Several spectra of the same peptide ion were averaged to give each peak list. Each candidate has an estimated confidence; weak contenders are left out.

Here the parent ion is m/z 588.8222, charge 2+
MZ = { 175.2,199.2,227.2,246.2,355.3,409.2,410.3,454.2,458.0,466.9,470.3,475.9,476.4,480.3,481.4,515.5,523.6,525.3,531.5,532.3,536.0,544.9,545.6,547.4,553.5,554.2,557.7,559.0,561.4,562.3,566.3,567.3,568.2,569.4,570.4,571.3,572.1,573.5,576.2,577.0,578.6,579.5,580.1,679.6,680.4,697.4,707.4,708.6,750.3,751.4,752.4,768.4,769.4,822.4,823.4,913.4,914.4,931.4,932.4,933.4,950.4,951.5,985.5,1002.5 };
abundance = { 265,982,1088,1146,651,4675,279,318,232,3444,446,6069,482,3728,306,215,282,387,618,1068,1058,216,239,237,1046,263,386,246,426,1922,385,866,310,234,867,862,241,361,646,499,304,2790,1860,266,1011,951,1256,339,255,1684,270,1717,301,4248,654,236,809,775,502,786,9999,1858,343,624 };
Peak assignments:
175.2  y1+
199.2  a2+
227.2  b2+
246.2  y2+
355.3  b3+
409.2  y3+
410.3  y3+ iso1
466.9  y8-H2O++
470.3  b4+
475.9  y8++
480.3  y4+
481.4  y4+ iso1
532.3  y9++
566.3  b5-H2O+
567.3  b5-NH3+
568.2  b5-NH3+ iso1
580.1  prec-H2O++
680.4  b6-NH3+
697.4  b6+
707.4  y6+
708.6  y6+ iso1
751.4  b7-NH3+
752.4  b7-NH3+ iso1
768.4  b7+
769.4  b7+ iso1
822.4  y7+
823.4  y7+ iso1
913.4  b8-H2O+
914.4  b8-NH3+
931.4  b8+
933.4  y8-NH3+
950.4  y8+
951.5  y8+ iso1
985.5  b9-NH3+
1002.5  b9+
Proposed sequence: IIQDNLAYAR (prob. 0.99)
Elemental formula: C52H85N15O16 | Residues whose order the peaks leave open: N5-L6

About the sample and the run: Biological source: Schizosaccharomyces pombe. Fragmentation type: CID. Low-resolution MS/MS; allow 0.5 m/z on fragment masses.